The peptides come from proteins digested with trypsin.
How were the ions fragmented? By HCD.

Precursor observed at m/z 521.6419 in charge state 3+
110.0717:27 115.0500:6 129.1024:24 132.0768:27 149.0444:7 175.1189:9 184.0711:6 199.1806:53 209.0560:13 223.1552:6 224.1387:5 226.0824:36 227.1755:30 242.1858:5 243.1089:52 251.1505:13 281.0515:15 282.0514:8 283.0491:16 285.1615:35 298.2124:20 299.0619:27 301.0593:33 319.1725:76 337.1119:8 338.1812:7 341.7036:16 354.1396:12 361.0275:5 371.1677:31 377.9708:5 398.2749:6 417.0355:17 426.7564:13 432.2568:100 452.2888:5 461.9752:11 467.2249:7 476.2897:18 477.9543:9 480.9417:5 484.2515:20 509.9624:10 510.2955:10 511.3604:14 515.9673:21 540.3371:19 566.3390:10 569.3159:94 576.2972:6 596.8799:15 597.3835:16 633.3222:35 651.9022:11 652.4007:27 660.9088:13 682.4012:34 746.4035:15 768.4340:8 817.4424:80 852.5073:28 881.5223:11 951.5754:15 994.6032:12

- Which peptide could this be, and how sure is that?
  NQQLKVGILHLGSR
Confidence in the match: almost certain
Alternatives: none

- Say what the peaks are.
  432.2568 [y4], 569.3159 [y5], 319.1725 [y3], 199.1806 [int. IL-CO], 243.1089 [b2], 226.0824 [b2-NH3], 285.1615 [y5(2+)], 682.4012 [y6], 371.1677 [b3], 227.1755 [int. IL], 852.5073 [y8], 110.0717 [imm H], 652.4007 [y12-NH3(2+)], 515.9673 [precursor-NH3(3+)], 484.2515 [b4], 540.3371 [y10(2+)], 476.2897 [y9(2+)], 341.7036 [y6(2+)], 597.3835 [y11(2+) isotope], 951.5754 [y9], 596.8799 [y11(2+)], 426.7564 [y8(2+)], 251.1505 [int. LH], 660.9088 [y12(2+)], 354.1396 [b3-NH3], 994.6032 [b9], 651.9022 [y12-H2O(2+)], 881.5223 [b8], 566.3390 [b10(2+)], 175.1189 [y1], 768.4340 [b7], 467.2249 [b4-NH3], 223.1552 [int. LH-CO], 398.2749 [int. LKVG], 242.1858 [int. LK]

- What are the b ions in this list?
  b2, b3, b4, b7, b8, b9 and b10.

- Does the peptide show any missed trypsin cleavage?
  1 left uncut: after K5.

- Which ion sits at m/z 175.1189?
  The peak at m/z 175.1189 is the ion y1, which here means the last residue (R), charge 1+.

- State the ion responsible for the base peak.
  m/z 432.2568 is y4: the last 4 residues (LGSR), charge 1+.